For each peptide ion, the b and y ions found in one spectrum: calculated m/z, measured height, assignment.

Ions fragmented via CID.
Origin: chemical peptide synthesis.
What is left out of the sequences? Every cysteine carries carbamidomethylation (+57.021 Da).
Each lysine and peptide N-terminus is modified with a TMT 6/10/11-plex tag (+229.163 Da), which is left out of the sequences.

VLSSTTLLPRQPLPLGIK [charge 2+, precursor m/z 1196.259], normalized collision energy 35
```text
376.28; 0.090 y1
442.32; 0.050 b2
489.36; 0.030 y2
529.35; 0.070 b3
546.38; 0.140 y3
616.39; 0.050 b4
659.47; 0.020 y4
674.44; 0.040 y10^2
717.43; 0.070 b5
730.98; 0.030 y11^2
756.52; 0.380 y5
787.52; 0.020 y12^2
818.48; 0.220 b6
838.05; 0.030 y13^2
867.03; 0.020 b14^2
869.60; 0.020 y6
888.57; 0.020 y14^2
923.57; 0.020 b15^2
931.57; 0.360 b7
952.08; 0.180 b16^2
966.65; 0.150 y7
975.60; 0.040 y16^2
1008.62; 0.160 b17^2
1032.14; 0.120 y17^2
1044.65; 0.560 b8
1094.71; 0.020 y8
1141.70; 0.030 b9
1250.81; 0.040 y9
1297.80; 0.070 b10
1347.87; 1.000 y10
1425.86; 0.080 b11
1460.95; 0.250 y11
1574.04; 0.080 y12
1636.00; 0.230 b13
1675.08; 0.070 y13
1776.13; 0.050 y14
1846.14; 0.070 b15
1863.16; 0.060 y15
1903.16; 0.020 b16
1950.19; 0.080 y16
```

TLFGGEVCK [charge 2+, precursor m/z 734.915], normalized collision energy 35
```text
331.22; 0.400 b1
376.28; 0.190 y1
444.30; 0.530 b2
536.31; 0.410 y2
569.81; 0.020 y8^2
591.37; 0.560 b3
635.37; 0.570 y3
648.39; 0.230 b4
705.41; 0.180 b5
764.42; 0.090 y4
821.44; 0.290 y5
834.46; 0.510 b6
878.46; 1.000 y6
933.52; 0.250 b7
1025.53; 0.950 y7
1093.55; 0.160 b8
1138.61; 0.510 y8
```

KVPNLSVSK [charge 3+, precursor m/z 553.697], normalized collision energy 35
```text
188.64; 0.020 y1^2
232.16; 0.020 y2^2
294.22; 0.430 b1^2
325.21; 0.040 y4^2
343.75; 0.590 b2^2
376.28; 0.230 y1
381.75; 0.010 y5^2
392.28; 0.040 b3^2
449.30; 0.930 b4^2
463.31; 0.860 y2
487.30; 0.110 y7^2
505.84; 1.000 b5^2
536.83; 0.030 y8^2
549.36; 0.080 b6^2
562.38; 0.400 y3
587.43; 0.190 b1
598.89; 0.370 b7^2
642.41; 0.230 b8^2
649.41; 0.860 y4
686.50; 0.290 b2
762.49; 0.200 y5
876.54; 0.050 y6
897.59; 0.030 b4
973.59; 0.420 y7
1010.68; 0.010 b5
1072.66; 0.030 y8
1097.71; 0.020 b6
1196.78; 0.030 b7
```

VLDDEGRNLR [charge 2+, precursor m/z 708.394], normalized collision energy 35
```text
288.20; 0.033 y2
308.19; 0.022 y5^2
329.24; 0.087 b1
372.71; 0.022 y6^2
402.25; 0.043 y3
430.22; 0.033 y7^2
442.32; 0.076 b2
507.77; 0.022 b7^2
544.28; 0.043 y9^2
557.35; 1.000 b3
558.35; 0.391 y4
564.80; 0.054 b8^2
615.37; 0.196 y5
621.34; 0.283 b9^2
672.38; 0.913 b4
744.41; 0.587 y6
801.42; 0.185 b5
858.44; 0.022 b6
859.44; 0.489 y7
974.47; 0.043 y8
1014.54; 0.033 b7
1087.55; 0.022 y9
1128.58; 0.022 b8
1241.67; 0.141 b9
```

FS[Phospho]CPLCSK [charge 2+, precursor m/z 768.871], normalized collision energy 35
```text
376.28; 0.160 y1
377.24; 0.280 b1
417.24; 0.030 y5^2
463.31; 0.180 y2
497.26; 0.010 y6^2
544.24; 0.160 b2
580.76; 0.020 y7^2
623.34; 0.130 y3
704.27; 0.180 b3
736.42; 0.340 y4
833.48; 0.840 y5
914.40; 0.080 b5
993.51; 1.000 y6
1074.44; 0.060 b6
1160.50; 0.090 y7
1161.47; 0.060 b7
```

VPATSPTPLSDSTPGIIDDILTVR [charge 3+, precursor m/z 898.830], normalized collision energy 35
```text
329.24; 0.219 b1
375.24; 0.219 y3
488.32; 0.122 y4
497.33; 0.073 b3
598.38; 0.146 b4
601.40; 0.049 y5
606.35; 0.439 y11^2
656.88; 0.073 y12^2
685.41; 0.219 b5
716.43; 0.073 y6
801.42; 0.073 y15^2
831.46; 0.342 y7
857.96; 0.049 y16^2
883.51; 0.488 b7
944.54; 0.463 y8
1005.54; 0.049 y19^2
1057.63; 0.073 y9
1093.65; 0.171 b9
1114.65; 0.098 y10
1180.68; 0.073 b10
1183.63; 0.049 y23^2
1211.70; 1.000 y11
1295.70; 0.049 b11
1312.75; 0.049 y12
1382.74; 0.049 b12
1483.78; 0.342 b13
```

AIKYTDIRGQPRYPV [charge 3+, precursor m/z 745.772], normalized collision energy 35
```text
301.21; 0.010 b1
378.20; 0.020 y3
386.28; 0.010 b3^2
414.29; 0.020 b2
486.77; 0.020 y8^2
534.30; 0.040 y4
543.31; 1.000 y9^2
575.85; 0.160 b6^2
600.83; 0.030 y10^2
631.36; 0.060 y5
632.39; 0.030 b7^2
651.35; 0.020 y11^2
710.44; 0.030 b8^2
771.55; 0.020 b3
802.98; 0.010 b10^2
816.44; 0.110 y7
851.51; 0.020 b11^2
911.51; 0.020 y13^2
929.56; 0.010 b12^2
934.61; 0.010 b4
968.05; 0.010 y14^2
1011.09; 0.010 b13^2
1085.62; 0.040 y9
1150.69; 0.620 b6
```

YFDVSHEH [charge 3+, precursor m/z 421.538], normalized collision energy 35
```text
156.08; 0.070 y1
211.59; 0.100 y3^2
255.11; 0.160 y4^2
285.12; 0.090 y2
304.64; 0.520 y5^2
362.16; 0.050 y6^2
393.23; 0.200 b1
489.75; 0.040 b6^2
509.21; 0.740 y4
540.30; 0.180 b2
554.27; 0.170 b7^2
608.28; 0.080 y5
655.33; 1.000 b3
723.31; 0.020 y6
754.40; 0.150 b4
841.43; 0.030 b5
```

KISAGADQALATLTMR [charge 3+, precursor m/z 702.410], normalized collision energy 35
```text
294.22; 0.070 b1^2
350.76; 0.120 b2^2
394.28; 0.100 b3^2
407.21; 0.140 y3
429.79; 0.070 b4^2
458.31; 0.130 b5^2
493.82; 0.120 b6^2
520.29; 0.060 y4
551.34; 1.000 b7^2
560.29; 0.050 y10^2
587.43; 0.080 b1
595.81; 0.010 y11^2
615.37; 0.440 b8^2
621.34; 0.100 y5
624.32; 0.040 y12^2
650.88; 0.490 b9^2
659.84; 0.040 y13^2
692.38; 0.180 y6
707.43; 0.120 b10^2
742.95; 0.210 b11^2
759.90; 0.020 y15^2
787.54; 0.030 b3
793.47; 0.060 b12^2
805.46; 0.170 y7
850.01; 0.020 b13^2
858.58; 0.030 b4
876.50; 0.140 y8
900.54; 0.040 b14^2
915.60; 0.030 b5
966.06; 0.060 b15^2
986.64; 0.050 b6
1004.56; 0.210 y9
1101.67; 0.040 b7
1119.58; 0.060 y10
1190.62; 0.020 y11
1229.73; 0.050 b8
1247.64; 0.090 y12
1318.68; 0.020 y13
1405.71; 0.030 y14
1518.79; 0.020 y15
```

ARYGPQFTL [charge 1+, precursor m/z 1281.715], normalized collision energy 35
```text
457.31; 0.485 b2
605.33; 0.091 y5
620.37; 0.242 b3
662.35; 0.045 y6
677.39; 0.288 b4
774.45; 0.273 b5
825.41; 0.121 y7
902.50; 0.409 b6
981.52; 0.227 y8
1049.57; 0.379 b7
1150.62; 1.000 b8
```

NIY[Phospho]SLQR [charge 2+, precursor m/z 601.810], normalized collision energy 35
```text
175.12; 0.180 y1
252.15; 0.030 y4^2
303.18; 0.310 y2
344.21; 0.560 b1
416.26; 0.100 y3
430.21; 0.040 y6^2
457.30; 0.380 b2
503.29; 0.150 y4
700.33; 0.320 b3
746.32; 0.350 y5
787.36; 0.480 b4
859.41; 0.490 y6
900.44; 0.730 b5
1028.50; 1.000 b6
```